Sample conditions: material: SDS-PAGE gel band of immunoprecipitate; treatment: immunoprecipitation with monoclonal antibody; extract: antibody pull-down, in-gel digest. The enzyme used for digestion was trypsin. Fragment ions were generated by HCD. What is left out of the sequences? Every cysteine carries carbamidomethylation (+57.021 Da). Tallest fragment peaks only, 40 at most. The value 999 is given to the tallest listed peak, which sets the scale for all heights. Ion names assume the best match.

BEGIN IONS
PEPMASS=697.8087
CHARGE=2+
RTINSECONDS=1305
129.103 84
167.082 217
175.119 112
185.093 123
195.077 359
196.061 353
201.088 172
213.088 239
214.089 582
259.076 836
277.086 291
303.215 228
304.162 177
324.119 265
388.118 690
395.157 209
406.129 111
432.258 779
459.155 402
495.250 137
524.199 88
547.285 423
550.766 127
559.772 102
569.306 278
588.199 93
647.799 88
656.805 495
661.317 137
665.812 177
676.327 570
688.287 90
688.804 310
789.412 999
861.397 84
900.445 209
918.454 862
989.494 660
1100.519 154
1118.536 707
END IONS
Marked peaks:
mz,ion
303.22,y2 +RK
432.26,y3 +E
547.29,y4 +D
676.33,y5 +E
789.41,y6 +L
918.45,y7 +E
989.49,y8 +A
495.25,y8^2+
1118.54,y9 +E
559.77,y9^2+
277.09,b2 +EM(ox)
406.13,b3 +E
129.10,y1-18
900.45,y7-18
1100.52,y9-18
550.77,y9-18^2+
213.09,b2-64
259.08,b2-18
388.12,b3-18
459.16,b4-18
588.20,b5-18
665.81,precursor-64^2+
688.80,precursor-18^2+
201.09,internal-EA
Candidates, best first:
* EM(ox)EAELEDERK: 0.99
Mods: oxidation on M2 | Precursor mass error: -0.2 ppm